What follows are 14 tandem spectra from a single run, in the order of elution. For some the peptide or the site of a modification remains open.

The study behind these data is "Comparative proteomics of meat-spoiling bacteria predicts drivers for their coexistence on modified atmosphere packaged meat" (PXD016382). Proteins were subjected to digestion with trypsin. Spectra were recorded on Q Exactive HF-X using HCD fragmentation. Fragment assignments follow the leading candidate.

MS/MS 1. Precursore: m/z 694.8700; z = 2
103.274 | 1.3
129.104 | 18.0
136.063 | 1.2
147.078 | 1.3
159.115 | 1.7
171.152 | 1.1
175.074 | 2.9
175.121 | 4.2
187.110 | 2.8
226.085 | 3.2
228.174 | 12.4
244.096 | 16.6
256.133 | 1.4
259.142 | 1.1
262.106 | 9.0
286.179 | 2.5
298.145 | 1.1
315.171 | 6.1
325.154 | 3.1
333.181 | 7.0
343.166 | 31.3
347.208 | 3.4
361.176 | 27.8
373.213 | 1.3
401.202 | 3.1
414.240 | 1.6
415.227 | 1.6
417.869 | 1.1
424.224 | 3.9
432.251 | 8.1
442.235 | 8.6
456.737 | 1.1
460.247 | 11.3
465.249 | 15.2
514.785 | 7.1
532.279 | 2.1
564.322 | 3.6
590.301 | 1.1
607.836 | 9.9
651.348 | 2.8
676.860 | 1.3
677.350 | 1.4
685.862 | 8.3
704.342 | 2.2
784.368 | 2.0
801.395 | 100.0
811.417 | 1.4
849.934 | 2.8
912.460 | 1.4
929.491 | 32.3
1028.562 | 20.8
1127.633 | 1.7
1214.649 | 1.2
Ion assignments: 175.121: y1; 347.208: y3; 590.301: y5; 704.342: y6; 801.395: y7; 401.202: y7++; 929.491: y8; 465.249: y8++; 1028.562: y9; 514.785: y9++; 1127.633: y10; 564.322: y10++; 607.836: y11++; 651.348: y12++; 175.074: b2; 262.106: b3; 361.176: b4; 460.247: b5; 259.142: y2-NH3; 784.368: y7-NH3; 912.460: y8-NH3; 456.737: y8-NH3++; 244.096: b3-H2O; 343.166: b4-H2O; 442.235: b5-H2O; 147.078: a2; 333.181: a4; 432.251: a5; 685.862: parent-H2O++; 159.115: int. SV-CO; 187.110: int. SV; 228.174: int. VK; 286.179: int. SVV; 373.213: int. SSVV
Best match: SSSVVKPNNEATR [99%]
Modifications: none; Chemical formula: C56H97N19O22; Backbone bonds with an ion: 10 of 12; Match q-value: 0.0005; Order not fixed by the main ion series: N9-E10, A11-T12

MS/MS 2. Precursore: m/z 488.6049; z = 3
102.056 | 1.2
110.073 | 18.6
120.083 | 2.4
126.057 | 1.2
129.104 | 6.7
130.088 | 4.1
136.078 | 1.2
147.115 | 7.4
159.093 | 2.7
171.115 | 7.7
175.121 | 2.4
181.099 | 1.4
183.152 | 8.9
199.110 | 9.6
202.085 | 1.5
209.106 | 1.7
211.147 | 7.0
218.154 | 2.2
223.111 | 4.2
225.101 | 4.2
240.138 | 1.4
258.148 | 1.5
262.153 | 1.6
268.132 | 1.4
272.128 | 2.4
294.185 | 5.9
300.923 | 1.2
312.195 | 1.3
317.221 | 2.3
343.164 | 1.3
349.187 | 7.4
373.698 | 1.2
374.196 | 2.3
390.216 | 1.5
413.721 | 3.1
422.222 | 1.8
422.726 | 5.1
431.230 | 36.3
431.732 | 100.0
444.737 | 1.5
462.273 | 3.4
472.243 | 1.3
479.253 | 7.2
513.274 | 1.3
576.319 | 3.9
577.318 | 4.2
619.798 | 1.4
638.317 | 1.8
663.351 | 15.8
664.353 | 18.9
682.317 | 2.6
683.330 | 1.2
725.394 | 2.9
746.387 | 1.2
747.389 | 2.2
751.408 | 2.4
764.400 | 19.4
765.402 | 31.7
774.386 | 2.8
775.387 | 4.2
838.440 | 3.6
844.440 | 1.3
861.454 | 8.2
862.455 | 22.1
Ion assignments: none made
Best match: unidentified

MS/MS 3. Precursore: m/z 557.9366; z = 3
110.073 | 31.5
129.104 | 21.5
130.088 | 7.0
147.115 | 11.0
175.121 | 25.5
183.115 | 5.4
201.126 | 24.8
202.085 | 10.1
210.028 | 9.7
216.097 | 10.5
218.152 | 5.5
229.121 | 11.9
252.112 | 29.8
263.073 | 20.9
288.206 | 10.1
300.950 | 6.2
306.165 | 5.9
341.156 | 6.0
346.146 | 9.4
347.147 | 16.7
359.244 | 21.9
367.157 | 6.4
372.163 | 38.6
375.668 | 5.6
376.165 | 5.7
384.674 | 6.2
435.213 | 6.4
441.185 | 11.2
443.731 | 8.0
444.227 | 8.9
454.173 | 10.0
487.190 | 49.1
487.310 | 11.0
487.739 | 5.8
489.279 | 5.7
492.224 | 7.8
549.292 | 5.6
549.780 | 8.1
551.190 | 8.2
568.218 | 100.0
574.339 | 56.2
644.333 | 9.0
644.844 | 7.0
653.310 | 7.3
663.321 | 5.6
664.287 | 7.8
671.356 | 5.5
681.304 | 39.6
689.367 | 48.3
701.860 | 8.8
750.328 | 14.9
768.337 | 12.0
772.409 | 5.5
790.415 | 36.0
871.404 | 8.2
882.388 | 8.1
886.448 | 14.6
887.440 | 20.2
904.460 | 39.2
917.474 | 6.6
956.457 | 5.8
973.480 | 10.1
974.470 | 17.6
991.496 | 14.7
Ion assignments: 175.121: y1; 288.206: y2; 359.244: y3; 487.310: y4; 574.339: y5; 689.367: y6; 790.415: y7; 904.460: y8; 991.496: y9; 252.112: b2; 454.173: b4; 568.218: b5; 681.304: b6; 341.156: b6++; 768.337: b7; 384.674: b7++; 882.388: b8; 492.224: b9++; 671.356: y6-H2O; 772.409: y7-H2O; 886.448: y8-H2O; 887.440: y8-NH3; 443.731: y8-H2O++; 973.480: y9-H2O; 974.470: y9-NH3; 487.739: y9-NH3++; 551.190: b5-NH3; 750.328: b7-H2O; 375.668: b7-H2O++; 653.310: a6; 183.115: int. LS-H2O; 201.126: int. LS; 202.085: int. NS; 110.073: imm H
Best match: HNSN[Deamidated]NLSNTDSQALR [85%]; alternatively HN[Deamidated]SNNLSNTDSQALR [5%]; alternatively HNSNN[Deamidated]LSNTDSQALR [5%]
Modifications: deamidation on N4; Chemical formula: C65H106N24O28; Backbone bonds with an ion: 12 of 14; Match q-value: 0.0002; Order not fixed by the main ion series: H1-N2, S3-N4

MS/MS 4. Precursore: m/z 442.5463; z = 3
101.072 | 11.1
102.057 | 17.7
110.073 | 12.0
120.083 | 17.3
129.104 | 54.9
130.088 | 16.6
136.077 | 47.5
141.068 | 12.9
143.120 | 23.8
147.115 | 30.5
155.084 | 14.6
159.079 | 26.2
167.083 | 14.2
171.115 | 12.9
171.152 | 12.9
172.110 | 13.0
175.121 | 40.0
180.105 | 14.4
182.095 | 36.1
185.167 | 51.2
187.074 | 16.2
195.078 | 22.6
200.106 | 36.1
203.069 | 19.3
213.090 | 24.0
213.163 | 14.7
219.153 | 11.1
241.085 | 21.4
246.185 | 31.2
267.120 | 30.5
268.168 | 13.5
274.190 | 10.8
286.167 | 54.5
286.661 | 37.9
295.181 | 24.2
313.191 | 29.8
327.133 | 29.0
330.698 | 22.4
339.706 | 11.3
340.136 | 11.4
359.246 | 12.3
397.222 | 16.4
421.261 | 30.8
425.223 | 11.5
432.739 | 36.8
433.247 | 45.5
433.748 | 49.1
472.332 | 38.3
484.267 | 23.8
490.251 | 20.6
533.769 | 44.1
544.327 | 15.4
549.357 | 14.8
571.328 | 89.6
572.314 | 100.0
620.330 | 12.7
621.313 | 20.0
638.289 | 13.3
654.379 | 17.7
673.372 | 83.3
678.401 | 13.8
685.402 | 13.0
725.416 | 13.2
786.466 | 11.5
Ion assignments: 175.121: y1; 274.190: y2; 421.261: y3; 549.357: y4; 678.401: y5; 339.706: y5++; 397.222: y6++; 432.739: y7++; 490.251: y8++; 533.769: y9++; 330.698: y5-H2O++; 241.085: b2-H2O; 102.057: a1; 120.083: imm F
Best match: EESDADEKFVR isolated at M+1 [99%]
Modifications: none; Chemical formula: C55H85N15O23; Backbone bonds with an ion: 9 of 10; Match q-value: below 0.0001; Order not fixed by the main ion series: none

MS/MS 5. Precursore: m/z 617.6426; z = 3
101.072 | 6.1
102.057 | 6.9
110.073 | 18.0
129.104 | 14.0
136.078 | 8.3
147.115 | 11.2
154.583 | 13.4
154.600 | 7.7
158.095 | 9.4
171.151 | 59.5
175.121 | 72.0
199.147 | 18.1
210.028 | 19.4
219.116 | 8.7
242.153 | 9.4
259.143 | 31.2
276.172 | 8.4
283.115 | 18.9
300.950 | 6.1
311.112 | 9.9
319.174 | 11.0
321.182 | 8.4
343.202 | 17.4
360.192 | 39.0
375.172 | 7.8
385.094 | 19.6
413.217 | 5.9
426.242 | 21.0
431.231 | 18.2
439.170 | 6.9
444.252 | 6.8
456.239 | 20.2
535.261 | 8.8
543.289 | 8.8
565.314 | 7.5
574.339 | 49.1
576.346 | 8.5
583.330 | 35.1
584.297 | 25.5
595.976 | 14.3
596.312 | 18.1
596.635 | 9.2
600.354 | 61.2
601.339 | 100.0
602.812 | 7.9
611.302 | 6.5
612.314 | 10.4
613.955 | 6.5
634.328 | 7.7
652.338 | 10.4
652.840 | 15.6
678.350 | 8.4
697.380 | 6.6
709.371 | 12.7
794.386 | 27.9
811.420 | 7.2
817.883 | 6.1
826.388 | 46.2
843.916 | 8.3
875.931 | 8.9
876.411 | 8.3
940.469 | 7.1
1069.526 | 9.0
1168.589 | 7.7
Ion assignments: none made
Best match: not identified

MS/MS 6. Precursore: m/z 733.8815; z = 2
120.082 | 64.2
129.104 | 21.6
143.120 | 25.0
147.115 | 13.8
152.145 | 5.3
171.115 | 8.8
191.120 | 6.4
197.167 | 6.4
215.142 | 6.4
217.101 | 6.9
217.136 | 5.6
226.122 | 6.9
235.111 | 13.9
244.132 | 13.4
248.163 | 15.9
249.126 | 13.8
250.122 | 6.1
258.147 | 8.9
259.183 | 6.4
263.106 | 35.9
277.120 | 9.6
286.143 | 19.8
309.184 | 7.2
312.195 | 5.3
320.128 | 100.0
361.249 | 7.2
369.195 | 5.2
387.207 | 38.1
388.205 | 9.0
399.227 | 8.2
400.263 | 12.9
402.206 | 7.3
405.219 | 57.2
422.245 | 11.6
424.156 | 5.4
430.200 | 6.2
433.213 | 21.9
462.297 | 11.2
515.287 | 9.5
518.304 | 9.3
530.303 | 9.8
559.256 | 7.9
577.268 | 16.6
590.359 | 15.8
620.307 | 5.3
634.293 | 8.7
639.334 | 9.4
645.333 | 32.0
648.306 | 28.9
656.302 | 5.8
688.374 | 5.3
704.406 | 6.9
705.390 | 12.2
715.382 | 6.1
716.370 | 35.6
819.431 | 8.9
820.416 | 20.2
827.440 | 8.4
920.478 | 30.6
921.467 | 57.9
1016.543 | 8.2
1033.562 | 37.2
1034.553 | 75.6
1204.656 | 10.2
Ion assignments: 147.115: y1; 248.163: y2; 361.249: y3; 462.297: y4; 590.359: y6; 705.390: y7; 820.416: y8; 921.467: y9; 1034.553: y10; 1204.656: y12; 263.106: b2; 320.128: b3; 433.213: b4; 129.104: y1-H2O; 1016.543: y10-H2O; 235.111: a2; 405.219: a4; 143.120: int. GI-CO; 171.115: int. GI; 215.142: int. LT; 286.143: int. DGI; 399.227: int. DGIL; 120.082: imm F
Best match: FDGILTDN[Deamidated]GATITK [98%]
Modifications: deamidation on N8; Chemical formula: C64H103N15O24; Backbone bonds with an ion: 11 of 13; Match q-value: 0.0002; Order not fixed by the main ion series: F1-D2, G9-A10

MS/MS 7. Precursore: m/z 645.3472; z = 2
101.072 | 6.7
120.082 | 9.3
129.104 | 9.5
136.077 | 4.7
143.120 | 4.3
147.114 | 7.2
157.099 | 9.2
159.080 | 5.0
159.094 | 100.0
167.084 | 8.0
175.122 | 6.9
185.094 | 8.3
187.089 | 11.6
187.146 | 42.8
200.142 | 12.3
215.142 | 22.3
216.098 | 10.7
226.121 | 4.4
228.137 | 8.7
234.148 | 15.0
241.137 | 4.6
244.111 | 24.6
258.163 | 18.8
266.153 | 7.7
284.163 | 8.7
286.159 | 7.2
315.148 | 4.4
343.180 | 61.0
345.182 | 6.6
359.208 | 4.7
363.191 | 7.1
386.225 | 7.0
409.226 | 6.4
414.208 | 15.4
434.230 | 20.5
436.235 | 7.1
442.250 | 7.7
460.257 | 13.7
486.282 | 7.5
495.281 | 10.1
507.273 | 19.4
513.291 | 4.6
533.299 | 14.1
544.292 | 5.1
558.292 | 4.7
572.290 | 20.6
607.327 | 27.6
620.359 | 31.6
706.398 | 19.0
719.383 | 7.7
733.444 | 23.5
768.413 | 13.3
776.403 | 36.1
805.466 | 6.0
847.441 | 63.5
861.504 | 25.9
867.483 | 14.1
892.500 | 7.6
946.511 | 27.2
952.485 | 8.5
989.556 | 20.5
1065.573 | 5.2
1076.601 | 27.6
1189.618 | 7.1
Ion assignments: 147.114: y1; 234.148: y2; 363.191: y3; 434.230: y4; 533.299: y5; 719.383: y6; 776.403: y7; 847.441: y8; 946.511: y9; 1189.618: y11; 157.099: b2; 343.180: b3; 442.250: b4; 513.291: b5; 345.182: y3-H2O; 558.292: y10-NH3++; 495.281: b5-H2O; 129.104: a2; 228.137: int. VAG; 244.111: int. GW; 258.163: int. WV-CO; 286.159: int. WV; 315.148: int. AGW; 159.094: imm W
Best match: VGWVAGWVAESK isolated at M+1 [99%]
Modifications: none; Chemical formula: C61H89N15O16; Backbone bonds with an ion: 11 of 11; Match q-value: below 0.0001; Order not fixed by the main ion series: none

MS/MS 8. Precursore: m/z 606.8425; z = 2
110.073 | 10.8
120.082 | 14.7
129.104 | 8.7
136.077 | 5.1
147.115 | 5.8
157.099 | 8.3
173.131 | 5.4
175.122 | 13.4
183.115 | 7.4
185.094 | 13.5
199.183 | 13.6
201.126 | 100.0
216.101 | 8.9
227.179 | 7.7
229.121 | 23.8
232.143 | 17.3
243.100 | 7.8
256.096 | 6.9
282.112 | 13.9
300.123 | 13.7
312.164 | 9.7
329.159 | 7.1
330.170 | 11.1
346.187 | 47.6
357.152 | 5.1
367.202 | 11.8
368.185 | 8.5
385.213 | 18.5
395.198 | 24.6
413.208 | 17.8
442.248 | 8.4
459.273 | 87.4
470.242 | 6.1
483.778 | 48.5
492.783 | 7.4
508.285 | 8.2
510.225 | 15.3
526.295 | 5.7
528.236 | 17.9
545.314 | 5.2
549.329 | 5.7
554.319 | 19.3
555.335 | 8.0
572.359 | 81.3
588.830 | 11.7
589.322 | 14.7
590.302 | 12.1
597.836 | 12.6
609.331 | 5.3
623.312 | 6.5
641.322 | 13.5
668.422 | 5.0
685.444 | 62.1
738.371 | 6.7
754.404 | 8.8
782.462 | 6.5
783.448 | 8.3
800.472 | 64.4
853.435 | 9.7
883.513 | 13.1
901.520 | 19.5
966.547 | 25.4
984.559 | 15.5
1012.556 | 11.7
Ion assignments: 175.122: y1; 232.143: y2; 346.187: y3; 459.273: y4; 572.359: y5; 685.444: y6; 800.472: y7; 883.513: y8; 984.559: y9; 492.783: y9++; 549.329: y10++; 229.121: b2; 330.170: b3; 413.208: b4; 528.236: b5; 641.322: b6; 754.404: b7; 329.159: y3-NH3; 442.248: y4-NH3; 555.335: y5-NH3; 668.422: y6-NH3; 782.462: y7-H2O; 783.448: y7-NH3; 966.547: y9-H2O; 483.778: y9-H2O++; 395.198: b4-H2O; 510.225: b5-H2O; 623.312: b6-H2O; 201.126: a2; 385.213: a4; 597.836: parent-H2O++; 157.099: int. TT[Dehydrated]-CO; 185.094: int. TT[Dehydrated]; 199.183: int. LL-CO; 227.179: int. LL; 282.112: int. TT[Dehydrated]D-H2O; 300.123: int. TT[Dehydrated]D
Best match: DLTT[Dehydrated]DLLINGR [80%]; alternatively DLT[Dehydrated]TDLLINGR [10%]

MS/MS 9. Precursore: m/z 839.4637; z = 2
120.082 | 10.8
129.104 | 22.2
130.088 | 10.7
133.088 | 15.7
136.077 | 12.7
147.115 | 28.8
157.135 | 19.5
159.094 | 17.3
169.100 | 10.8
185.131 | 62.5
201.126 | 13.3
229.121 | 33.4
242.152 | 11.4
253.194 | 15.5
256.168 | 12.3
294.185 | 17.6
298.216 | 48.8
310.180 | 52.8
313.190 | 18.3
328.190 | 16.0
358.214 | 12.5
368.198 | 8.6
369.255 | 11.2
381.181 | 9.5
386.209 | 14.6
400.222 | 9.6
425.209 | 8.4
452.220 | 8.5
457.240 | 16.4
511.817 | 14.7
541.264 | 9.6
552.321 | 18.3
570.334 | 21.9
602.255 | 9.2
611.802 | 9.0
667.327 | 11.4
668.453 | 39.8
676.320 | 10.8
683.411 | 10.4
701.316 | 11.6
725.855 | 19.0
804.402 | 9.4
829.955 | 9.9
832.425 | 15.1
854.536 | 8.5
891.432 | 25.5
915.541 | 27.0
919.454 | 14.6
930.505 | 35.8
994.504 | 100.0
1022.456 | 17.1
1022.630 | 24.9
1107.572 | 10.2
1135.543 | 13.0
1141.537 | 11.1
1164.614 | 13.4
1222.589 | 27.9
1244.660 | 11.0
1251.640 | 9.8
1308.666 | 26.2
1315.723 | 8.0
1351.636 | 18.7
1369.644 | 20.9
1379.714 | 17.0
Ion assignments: 147.115: y1; 294.185: y2; 994.504: y8; 1164.614: y10; 1251.640: y11; 1308.666: y12; 1379.714: y13; 185.131: b2; 298.216: b3; 369.255: b4; 570.334: b7; 683.411: b8; 129.104: y1-H2O; 130.088: y1-NH3; 930.505: y8-CH4SO; 1244.660: y12-CH4SO; 552.321: b7-H2O; 157.135: a2; 829.955: parent-H2O++; 242.152: int. IAG; 256.168: int. AIA; 313.190: int. AIAG; 602.255: int. PEDM[Oxidation]L; 120.082: imm F
Best match: LAIAGSGLPEDM[Oxidation]LVFK isolated at M+1 [98%]
Modifications: oxidation on M12; Chemical formula: C76H125N17O23S; Backbone bonds with an ion: 9 of 15; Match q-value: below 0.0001; Order not fixed by the main ion series: L1-A2, P9-V14

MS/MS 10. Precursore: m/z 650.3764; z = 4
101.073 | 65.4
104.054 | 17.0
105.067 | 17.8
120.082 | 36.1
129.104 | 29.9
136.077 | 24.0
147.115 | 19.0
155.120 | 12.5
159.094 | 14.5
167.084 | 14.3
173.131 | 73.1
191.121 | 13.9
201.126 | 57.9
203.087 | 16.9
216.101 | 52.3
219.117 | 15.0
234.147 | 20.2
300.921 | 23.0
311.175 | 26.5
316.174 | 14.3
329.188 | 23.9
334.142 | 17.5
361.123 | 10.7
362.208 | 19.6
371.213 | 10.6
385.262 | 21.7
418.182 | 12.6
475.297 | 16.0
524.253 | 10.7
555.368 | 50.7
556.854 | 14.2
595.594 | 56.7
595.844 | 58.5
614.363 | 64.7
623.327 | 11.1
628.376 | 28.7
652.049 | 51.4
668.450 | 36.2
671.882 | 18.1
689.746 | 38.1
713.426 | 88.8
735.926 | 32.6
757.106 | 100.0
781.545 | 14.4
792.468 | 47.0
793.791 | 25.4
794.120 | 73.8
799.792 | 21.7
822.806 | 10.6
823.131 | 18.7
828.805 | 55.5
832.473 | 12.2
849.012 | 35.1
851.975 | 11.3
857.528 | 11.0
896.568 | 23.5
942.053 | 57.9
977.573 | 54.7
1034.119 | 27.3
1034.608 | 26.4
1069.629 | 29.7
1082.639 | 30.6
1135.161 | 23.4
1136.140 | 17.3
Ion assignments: 147.115: y1; 234.147: y2; 362.208: y4; 475.297: y5; 857.528: y9; 556.854: y11++; 614.363: y12++; 671.882: y13++; 735.926: y14++; 792.468: y15++; 849.012: y16++; 942.053: y17++; 977.573: y18++; 652.049: y18+++; 1034.119: y19++; 689.746: y19+++; 1069.629: y20++; 713.426: y20+++; 1135.161: y21++; 757.106: y21+++; 799.792: y22+++; 828.805: y23+++; 201.126: b2; 329.188: b3; 628.376: b11++; 129.104: y1-H2O; 311.175: b3-H2O; 173.131: a2; 203.087: int. MA; 216.101: int. SQ; 316.174: int. MAL; 371.213: int. LAW; 418.182: int. SQMA; 101.073: imm Q; 104.054: imm M; 159.094: imm W
Best match: LSQMALAWLLKDDRVPSVVIGASK isolated at M+1 [99%]
Modifications: none; Chemical formula: C117H197N31O33S; Backbone bonds with an ion: 18 of 23; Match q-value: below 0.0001; Order not fixed by the main ion series: R14-V15, P16-V19, G21-A22

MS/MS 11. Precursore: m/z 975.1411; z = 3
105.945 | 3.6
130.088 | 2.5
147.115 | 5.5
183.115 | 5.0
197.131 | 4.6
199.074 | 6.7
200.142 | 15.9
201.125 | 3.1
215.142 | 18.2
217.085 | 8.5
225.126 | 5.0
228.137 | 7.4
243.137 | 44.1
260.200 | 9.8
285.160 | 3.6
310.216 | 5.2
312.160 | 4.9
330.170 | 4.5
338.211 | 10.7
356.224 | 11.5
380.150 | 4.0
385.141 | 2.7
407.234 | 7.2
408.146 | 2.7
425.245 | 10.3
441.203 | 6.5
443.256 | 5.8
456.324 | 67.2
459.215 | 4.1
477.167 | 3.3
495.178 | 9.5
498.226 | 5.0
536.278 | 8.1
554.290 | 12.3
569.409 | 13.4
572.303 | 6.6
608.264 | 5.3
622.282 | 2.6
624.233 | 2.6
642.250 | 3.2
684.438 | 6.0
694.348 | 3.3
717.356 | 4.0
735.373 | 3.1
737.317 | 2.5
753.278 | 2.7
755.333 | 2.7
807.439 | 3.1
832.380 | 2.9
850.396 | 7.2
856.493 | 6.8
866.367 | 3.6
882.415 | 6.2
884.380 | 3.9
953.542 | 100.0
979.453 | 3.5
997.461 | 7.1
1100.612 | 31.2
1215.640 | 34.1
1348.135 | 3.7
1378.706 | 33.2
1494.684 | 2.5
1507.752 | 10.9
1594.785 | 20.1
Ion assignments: none made
Best match: unassigned

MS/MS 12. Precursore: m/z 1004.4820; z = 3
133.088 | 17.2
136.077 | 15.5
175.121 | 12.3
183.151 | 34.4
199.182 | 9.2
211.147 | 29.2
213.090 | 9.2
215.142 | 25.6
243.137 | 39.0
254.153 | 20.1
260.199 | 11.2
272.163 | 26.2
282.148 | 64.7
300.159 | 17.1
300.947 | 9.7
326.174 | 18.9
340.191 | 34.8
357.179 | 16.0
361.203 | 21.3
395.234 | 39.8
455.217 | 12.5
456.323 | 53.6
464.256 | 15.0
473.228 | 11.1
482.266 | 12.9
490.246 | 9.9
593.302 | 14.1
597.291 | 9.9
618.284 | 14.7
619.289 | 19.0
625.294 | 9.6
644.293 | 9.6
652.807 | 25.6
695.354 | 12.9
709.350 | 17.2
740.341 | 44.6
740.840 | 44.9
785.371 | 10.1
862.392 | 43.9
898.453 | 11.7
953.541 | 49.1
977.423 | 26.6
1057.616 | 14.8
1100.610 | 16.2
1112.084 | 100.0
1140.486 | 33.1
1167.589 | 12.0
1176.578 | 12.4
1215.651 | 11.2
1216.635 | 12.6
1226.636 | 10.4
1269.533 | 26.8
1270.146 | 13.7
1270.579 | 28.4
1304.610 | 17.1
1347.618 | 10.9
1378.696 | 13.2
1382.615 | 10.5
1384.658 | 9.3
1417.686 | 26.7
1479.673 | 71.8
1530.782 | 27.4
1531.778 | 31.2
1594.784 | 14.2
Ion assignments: 175.121: y1; 361.203: y2; 490.246: y3; 619.289: y4; 862.392: y6; 977.423: y7; 1140.486: y8; 1269.533: y9; 1382.615: y10; 1479.673: y11; 740.341: y11++; 243.137: b2; 357.179: b3; 1304.610: b10; 652.807: b10++; 1417.686: b11; 709.350: b11++; 1530.782: b12; 644.293: b10-NH3++; 215.142: a2; 340.191: int. PLE; 618.284: int. PLEYD; 136.077: imm Y; 740.840: y11++ isotope; 1531.778: b12 isotope
Best match: LENYINEHYQLLPLEYDGWEEWR isolated at M+2 [99%]
Modifications: none; Chemical formula: C140H193N33O42; Backbone bonds with an ion: 14 of 22; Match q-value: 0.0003; Order not fixed by the main ion series: L1-E2, Y4-Q10, G18-W19

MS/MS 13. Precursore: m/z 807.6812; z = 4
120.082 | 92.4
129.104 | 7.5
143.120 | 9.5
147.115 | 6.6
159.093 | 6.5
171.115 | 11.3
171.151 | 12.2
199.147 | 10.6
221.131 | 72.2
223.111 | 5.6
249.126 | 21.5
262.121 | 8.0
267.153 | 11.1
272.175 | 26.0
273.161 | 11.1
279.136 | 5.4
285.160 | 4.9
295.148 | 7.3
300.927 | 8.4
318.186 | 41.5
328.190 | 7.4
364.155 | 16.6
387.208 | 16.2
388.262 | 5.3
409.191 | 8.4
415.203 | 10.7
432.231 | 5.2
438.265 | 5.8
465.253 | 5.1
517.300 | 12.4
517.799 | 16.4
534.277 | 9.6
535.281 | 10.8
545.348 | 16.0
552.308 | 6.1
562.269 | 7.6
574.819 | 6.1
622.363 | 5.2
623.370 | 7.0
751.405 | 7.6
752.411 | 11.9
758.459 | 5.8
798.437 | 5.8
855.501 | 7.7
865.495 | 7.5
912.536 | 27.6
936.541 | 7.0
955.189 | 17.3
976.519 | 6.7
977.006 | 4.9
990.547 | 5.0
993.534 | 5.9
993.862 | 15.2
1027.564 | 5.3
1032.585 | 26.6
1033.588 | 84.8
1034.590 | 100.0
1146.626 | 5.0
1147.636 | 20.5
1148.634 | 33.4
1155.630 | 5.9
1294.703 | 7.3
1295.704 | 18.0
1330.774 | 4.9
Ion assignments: 545.348: y5; 758.459: y7; 912.536: y9; 1027.564: y10; 1155.630: y11; 955.189: y26+++; 993.534: y27+++; 249.126: b2; 364.155: b3; 221.131: a2; 409.191: int. VHDG; 120.082: imm F; 159.093: imm W; 993.862: y27+++ isotope
Best match: TFDPSYVHDGAWLLLDKIQDPGNVGTLVR isolated at M+1 [90%]
Modifications: none; Chemical formula: C147H224N38O44; Backbone bonds with an ion: 7 of 28; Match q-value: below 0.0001; Order not fixed by the main ion series: T1-F2, P4-I18, P21-G22, N23-V24, G25-R29

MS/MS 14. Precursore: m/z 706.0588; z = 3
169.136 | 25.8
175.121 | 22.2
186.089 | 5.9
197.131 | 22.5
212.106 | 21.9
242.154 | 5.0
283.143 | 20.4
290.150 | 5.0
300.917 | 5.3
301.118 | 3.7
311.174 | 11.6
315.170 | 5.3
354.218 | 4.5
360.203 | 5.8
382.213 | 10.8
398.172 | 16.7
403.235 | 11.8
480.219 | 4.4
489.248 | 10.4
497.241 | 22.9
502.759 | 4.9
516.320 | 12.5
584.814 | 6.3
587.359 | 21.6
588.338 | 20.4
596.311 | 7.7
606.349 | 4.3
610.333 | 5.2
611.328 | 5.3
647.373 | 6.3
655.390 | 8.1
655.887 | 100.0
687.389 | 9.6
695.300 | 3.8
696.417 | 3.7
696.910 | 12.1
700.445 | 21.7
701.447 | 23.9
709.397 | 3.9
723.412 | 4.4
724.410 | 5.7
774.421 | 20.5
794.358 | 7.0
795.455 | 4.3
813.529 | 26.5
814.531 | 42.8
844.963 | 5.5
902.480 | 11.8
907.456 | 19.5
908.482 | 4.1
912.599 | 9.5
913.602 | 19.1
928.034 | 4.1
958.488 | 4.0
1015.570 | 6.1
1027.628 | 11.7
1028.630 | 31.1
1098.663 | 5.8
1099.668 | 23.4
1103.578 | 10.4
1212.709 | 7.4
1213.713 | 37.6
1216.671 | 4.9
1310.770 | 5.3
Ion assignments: 175.121: y1; 360.203: y3; 489.248: y4; 687.389: y6; 774.421: y7; 902.480: y8; 1015.570: y9; 606.349: y11++; 844.963: y15++; 315.170: b3
Best match: ISNIQDVLPVLQSVVEQGR with a sodium ion in place of a proton (+21.982 Da); the site is not settled [40%]